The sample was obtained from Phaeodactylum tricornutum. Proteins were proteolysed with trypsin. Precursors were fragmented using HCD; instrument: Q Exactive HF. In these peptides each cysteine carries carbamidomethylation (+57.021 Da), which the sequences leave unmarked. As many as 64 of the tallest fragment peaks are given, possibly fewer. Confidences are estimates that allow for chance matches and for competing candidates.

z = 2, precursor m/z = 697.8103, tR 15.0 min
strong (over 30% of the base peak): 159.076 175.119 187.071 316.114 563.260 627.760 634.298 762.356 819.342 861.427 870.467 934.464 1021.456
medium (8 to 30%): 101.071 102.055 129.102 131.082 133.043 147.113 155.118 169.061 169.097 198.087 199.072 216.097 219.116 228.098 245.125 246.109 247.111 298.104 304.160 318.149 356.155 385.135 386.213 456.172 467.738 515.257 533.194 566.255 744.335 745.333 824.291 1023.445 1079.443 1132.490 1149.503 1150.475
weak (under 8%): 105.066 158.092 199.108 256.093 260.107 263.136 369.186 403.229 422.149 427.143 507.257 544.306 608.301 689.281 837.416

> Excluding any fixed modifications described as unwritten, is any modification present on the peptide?
None to report.

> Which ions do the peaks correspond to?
{"y1": 175.12, "y2": 304.16, "y3": 403.23, "y4": 563.26, "y5": 634.30, "y6": 762.36, "y7": 861.43, "y8": 1021.46, "y9": 1149.50, "b2": 159.08, "b3": 246.11, "y1-17": 158.09, "y6-17": 745.33, "y9-17": 1132.49, "y9-18(2+)": 566.26, "b3-18": 228.10, "b4-18": 356.16, "a2": 131.08, "internal SQ-18": 198.09, "internal SQ": 216.10, "internal CV": 260.11, "immonium Q": 101.07, "immonium E": 102.06, "immonium C(cam)": 133.04}

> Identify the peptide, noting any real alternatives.
TGSQCVQACVER
Match probability: 99%

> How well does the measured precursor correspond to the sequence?
The expected m/z is 697.8112, making the error -1.3 ppm.

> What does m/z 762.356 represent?
m/z 762.356 is due to y6, that is, the last 6 residues (QACVER), charge 1+.

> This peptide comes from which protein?
NAD(P)-binding domain-containing protein (PTTT1_LOCUS41020, A0A8J9X866), residues 118 to 129.

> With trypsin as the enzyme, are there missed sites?
There are none.